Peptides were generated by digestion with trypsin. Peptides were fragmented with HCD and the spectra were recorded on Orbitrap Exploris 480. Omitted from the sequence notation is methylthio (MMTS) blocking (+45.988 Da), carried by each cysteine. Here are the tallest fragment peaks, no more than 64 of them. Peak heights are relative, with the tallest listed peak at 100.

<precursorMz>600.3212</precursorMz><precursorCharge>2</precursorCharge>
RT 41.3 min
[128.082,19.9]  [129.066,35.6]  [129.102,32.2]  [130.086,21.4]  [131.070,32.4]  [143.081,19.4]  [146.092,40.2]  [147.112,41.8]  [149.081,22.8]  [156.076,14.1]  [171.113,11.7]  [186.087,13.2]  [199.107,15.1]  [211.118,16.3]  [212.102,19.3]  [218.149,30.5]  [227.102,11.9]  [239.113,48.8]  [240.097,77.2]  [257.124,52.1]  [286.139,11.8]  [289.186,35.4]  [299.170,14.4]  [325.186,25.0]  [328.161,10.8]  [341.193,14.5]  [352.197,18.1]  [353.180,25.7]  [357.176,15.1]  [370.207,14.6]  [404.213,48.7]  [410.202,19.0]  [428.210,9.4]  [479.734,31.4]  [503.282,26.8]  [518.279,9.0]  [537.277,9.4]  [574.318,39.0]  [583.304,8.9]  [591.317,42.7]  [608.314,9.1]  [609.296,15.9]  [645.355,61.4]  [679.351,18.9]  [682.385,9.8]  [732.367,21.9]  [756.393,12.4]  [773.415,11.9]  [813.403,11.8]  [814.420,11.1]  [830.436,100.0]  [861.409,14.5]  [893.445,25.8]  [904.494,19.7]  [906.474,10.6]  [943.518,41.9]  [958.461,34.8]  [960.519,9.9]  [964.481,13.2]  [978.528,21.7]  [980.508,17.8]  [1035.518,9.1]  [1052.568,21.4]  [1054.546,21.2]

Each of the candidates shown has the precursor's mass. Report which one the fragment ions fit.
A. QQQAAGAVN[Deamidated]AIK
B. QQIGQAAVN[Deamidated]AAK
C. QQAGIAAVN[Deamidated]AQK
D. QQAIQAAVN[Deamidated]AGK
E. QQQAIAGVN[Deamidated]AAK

QQIGQAAVN[Deamidated]AAK (B). For the b and y ions, the match counts are 3 for A, 12 for B, 4 for C, 4 for D and 7 for E.

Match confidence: 99%
Fragment annotation: 129.102 (y1-H2O); 130.086 (y1-NH3); 143.081 (internal-AA); 147.112 (y1); 171.113 (internal-IG); 186.087 (internal-GQ); 218.149 (y2); 239.113 (b2-H2O); 240.097 (b2-NH3); 257.124 (b2); 286.139 (internal-AVN[Deamidated]); 289.186 (y3); 299.170 (internal-QIG); 328.161 (internal-GQAA); 352.197 (b3-H2O); 353.180 (b3-NH3); 357.176 (internal-AAVN[Deamidated]); 370.207 (b3); 404.213 (y4); 410.202 (b4-NH3); 503.282 (y5); 537.277 (b5-H2O); 574.318 (y6); 591.317 (parent-H2O++); 608.314 (b6-H2O); 609.296 (b6-NH3); 645.355 (y7); 679.351 (b7-H2O); 756.393 (y8-NH3); 773.415 (y8); 813.403 (y9-NH3); 830.436 (y9); 893.445 (b9-H2O); 943.518 (y10); 964.481 (b10-H2O); 1035.518 (b11-H2O); 1054.546 (y11-NH3)